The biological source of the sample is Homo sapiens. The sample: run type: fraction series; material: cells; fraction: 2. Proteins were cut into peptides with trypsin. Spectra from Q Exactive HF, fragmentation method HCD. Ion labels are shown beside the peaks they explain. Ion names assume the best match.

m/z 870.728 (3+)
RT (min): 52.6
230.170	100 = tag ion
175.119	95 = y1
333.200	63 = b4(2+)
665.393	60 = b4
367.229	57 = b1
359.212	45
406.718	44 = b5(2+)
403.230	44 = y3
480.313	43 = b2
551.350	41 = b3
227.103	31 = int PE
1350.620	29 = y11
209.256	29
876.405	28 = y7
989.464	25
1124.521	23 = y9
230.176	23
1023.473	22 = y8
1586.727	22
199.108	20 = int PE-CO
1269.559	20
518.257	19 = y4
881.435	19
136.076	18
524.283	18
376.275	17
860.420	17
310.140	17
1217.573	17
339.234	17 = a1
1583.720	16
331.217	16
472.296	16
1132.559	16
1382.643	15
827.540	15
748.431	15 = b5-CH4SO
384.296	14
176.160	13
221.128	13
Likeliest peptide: [TMT6plex]-HLANM[Oxidation]M[Oxidation]GEDPETFTQEDIDR (almost certain)
Modifications: a TMT 6/10/11-plex tag on the N-terminus, oxidation on M5 and oxidation on M6; Calculated mass: 2609.1577 Da; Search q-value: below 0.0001; Observed mass: 2609.162 Da; Residues the ladder does not order: M6-D9, P10-E11, T14-E16, I18-D19